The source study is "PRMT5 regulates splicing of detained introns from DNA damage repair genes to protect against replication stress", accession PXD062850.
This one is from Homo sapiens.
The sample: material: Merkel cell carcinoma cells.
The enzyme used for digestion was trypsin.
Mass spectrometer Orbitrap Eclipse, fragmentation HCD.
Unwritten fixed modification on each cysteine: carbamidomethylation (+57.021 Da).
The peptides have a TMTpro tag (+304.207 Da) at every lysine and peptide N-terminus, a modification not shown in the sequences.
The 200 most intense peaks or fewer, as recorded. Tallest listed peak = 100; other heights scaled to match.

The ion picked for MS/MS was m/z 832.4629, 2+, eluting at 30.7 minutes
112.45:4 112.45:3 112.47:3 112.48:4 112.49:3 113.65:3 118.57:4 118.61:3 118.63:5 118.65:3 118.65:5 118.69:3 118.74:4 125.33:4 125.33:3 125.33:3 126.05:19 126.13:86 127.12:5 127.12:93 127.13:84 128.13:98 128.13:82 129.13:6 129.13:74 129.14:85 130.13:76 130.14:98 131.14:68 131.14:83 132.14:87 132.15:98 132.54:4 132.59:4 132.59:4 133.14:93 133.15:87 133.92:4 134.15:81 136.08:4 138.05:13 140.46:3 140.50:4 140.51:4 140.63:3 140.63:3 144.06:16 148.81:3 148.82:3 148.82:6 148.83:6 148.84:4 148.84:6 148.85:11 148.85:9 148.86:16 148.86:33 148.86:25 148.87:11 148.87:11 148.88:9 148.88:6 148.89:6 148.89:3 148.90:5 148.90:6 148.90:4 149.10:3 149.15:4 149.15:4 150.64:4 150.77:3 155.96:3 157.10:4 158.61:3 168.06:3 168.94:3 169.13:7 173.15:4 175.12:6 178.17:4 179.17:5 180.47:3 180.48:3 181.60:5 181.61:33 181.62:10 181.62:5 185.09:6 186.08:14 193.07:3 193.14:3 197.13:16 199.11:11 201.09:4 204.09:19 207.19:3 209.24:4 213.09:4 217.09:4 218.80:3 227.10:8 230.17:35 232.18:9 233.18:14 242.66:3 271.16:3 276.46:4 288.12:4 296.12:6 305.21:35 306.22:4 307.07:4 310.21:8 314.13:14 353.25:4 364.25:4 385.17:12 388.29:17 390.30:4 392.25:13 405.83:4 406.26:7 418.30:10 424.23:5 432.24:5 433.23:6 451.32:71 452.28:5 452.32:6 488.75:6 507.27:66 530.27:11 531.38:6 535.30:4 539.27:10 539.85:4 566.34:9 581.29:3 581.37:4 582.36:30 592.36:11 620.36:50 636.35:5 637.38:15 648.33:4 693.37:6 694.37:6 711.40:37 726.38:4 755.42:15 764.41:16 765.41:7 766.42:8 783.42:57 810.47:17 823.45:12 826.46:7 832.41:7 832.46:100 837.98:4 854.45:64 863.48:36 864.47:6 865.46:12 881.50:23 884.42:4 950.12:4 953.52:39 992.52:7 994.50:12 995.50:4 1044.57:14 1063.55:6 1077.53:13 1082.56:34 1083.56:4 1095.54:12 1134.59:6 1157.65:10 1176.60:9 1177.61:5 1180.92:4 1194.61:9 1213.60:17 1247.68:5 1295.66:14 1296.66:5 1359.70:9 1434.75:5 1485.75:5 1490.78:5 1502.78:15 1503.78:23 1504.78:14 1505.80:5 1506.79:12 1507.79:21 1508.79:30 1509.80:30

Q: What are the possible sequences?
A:
1) SDLYAVEMK	99%

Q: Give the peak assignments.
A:
451.32 → y1
582.36 → y2
711.40 → y3
810.47 → y4
881.50 → y5
1044.57 → y6
1157.65 → y7
392.25 → b1
507.27 → b2
620.36 → b3
783.42 → b4
854.45 → b5
953.52 → b6
1082.56 → b7
1213.60 → b8
364.25 → a1
592.36 → a3
755.42 → a4
826.46 → a5
823.45 → p-18^2
832.46 → p^2
136.08 → Imm-Y
305.21 → intact tag
126.13 → reporter
127.12 → reporter
127.12 → reporter
127.13 → reporter
128.13 → reporter
128.13 → reporter
129.13 → reporter
129.13 → reporter
129.14 → reporter
130.13 → reporter
130.14 → reporter
131.14 → reporter
131.14 → reporter
132.14 → reporter
132.15 → reporter
133.14 → reporter
133.15 → reporter
134.15 → reporter
306.22 → intact tag iso1
452.32 → y1 iso1
1083.56 → b7 iso1